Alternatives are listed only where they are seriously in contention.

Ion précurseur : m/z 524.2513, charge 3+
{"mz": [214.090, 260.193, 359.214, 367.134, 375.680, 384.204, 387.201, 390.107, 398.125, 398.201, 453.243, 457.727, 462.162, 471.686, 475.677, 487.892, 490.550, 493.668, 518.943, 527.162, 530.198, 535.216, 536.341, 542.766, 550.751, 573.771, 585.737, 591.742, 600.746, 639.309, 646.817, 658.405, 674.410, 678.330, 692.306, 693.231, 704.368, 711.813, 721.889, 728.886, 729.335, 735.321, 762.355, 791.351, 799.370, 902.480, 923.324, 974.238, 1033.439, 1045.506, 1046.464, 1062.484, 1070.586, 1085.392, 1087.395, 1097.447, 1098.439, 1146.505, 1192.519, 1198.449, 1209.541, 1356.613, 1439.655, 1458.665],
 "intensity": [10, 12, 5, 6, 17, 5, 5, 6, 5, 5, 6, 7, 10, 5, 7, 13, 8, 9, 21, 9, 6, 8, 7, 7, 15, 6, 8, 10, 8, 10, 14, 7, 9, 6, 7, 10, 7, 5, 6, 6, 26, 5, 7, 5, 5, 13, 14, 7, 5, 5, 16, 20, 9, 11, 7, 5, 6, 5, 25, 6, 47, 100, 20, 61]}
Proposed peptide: ITFM(ox)C(cam)NDHYILK
Estimated probability: 99%
PTMs: oxidation on M4 and carbamidomethylation on C5; Formula: C70H107N17O20S2; Mass error: +0.1 ppm; Bonds covered: 8 of 11; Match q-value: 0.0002; From protein: C4b-binding protein beta chain (C4BPB, P20851); Location: 103-114; Measured neutral mass: 1569.732 Da
Peak assignments: 260.19 -> y2 | 536.34 -> y4 | 902.48 -> y7 | 1062.48 -> y8 | 1209.54 -> y9 | 1356.61 -> y10 | 729.34 -> y11^2 | 1198.45 -> b9 | 1192.52 -> y9-NH3 | 1439.66 -> y11-H2O | 367.13 -> int. NDH | 390.11 -> int. C(cam)ND | 527.16 -> int. C(cam)NDH | 530.20 -> int. NDHY

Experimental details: The sample originates from Homo sapiens. The sample was digested using trypsin. Spectra were acquired on timsTOF Pro. Fragment peaks have been charge-reduced to 1+ wherever their charge could be determined.